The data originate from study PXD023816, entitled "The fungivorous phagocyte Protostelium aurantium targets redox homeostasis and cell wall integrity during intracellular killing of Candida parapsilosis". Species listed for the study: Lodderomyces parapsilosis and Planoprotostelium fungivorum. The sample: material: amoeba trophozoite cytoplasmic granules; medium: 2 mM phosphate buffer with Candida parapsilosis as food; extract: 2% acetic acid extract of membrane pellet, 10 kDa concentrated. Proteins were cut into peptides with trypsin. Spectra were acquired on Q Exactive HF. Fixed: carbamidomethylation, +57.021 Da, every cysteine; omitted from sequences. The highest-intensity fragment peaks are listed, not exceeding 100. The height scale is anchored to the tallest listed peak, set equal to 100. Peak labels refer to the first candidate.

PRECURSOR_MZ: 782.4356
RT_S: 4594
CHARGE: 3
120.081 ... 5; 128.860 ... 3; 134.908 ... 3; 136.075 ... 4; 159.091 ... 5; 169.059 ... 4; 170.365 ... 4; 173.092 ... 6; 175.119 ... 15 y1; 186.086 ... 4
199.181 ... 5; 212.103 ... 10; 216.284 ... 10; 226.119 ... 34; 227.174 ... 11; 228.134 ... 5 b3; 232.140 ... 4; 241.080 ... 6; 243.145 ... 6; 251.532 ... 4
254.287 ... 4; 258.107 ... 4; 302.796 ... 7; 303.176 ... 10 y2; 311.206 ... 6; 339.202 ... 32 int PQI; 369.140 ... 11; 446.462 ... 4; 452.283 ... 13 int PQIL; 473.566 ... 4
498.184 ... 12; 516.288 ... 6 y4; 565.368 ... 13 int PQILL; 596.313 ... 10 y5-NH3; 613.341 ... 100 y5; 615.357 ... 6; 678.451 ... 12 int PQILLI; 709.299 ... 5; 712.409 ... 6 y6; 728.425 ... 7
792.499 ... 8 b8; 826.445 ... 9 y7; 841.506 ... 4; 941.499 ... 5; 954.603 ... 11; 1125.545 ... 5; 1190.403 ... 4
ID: AGVPQILLILSDGQNNVPNVQR
Confidence: highly likely
Mods: none | Precursor mass error: -0.6 ppm | Bonds covered: 8 of 21 | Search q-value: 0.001 | Protein's organism: Planoprotostelium fungivorum | Neutral mass: 2344.285 Da | Order not shown by the fragments: A1-V3, P4-L8, I9-N15, N19-V20